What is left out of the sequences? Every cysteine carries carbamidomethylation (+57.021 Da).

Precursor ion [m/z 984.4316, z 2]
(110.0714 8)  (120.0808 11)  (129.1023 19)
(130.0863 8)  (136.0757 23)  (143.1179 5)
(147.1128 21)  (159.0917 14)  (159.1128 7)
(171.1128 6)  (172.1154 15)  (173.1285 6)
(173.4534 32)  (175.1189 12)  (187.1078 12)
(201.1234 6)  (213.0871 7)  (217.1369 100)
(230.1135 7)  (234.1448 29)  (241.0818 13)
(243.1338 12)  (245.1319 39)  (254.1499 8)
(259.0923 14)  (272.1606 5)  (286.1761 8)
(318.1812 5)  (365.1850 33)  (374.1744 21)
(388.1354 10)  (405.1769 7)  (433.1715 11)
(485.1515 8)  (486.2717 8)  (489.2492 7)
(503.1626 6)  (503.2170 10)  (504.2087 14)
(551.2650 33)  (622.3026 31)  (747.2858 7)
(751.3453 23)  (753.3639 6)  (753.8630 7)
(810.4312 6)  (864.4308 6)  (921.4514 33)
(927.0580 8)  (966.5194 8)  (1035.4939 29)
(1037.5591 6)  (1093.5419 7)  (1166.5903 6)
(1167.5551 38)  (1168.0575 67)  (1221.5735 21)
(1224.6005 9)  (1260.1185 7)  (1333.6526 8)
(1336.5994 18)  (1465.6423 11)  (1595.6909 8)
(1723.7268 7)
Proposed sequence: MIEEEDWNGLEAWMSK
Assignment confidence: high, 99%
Competing matches: none in contention
Modifications: none
Chemical formula: C86H126N20O29S2
Share of listed intensity explained: 58%
Cleavages seen: 14 of 15
Protein: prephenate dehydrogenase (SMUL_0309, A0AA86ALD2)
Position in protein: 252-267
Organism: Sulfurospirillum multivorans
Measured neutral mass: 1966.849 Da
Stretches of unproven order: M1-I2
Marked peaks:
mz,ion
217.1369,a2
245.1319,b2
365.1850,y3
921.4514,y8
551.2650,y4
622.3026,y5
234.1448,y2
1035.4939,y9
751.3453,y6
374.1744,b3
1221.5735,y10
147.1128,y1
129.1023,y1-H2O
1336.5994,y11
259.0923,int. EE
159.0917,imm W
241.0818,int. EE-H2O
243.1338,int. IE
1465.6423,y12
503.2170,b4
388.1354,int. EEE
130.0863,y1-NH3
747.2858,b6
1723.7268,y14
503.1626,int. EEED
171.1128,int. GL
864.4308,y7
143.1179,int. GL-CO

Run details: The study's record names Sulfurospirillum multivorans and Sulfurospirillum cavolei NBRC 109482. Sample details: material: cells; extract: crude extract, short SDS gel cleanup. Digest: trypsin. Fragmentation: HCD; instrument: Orbitrap Fusion.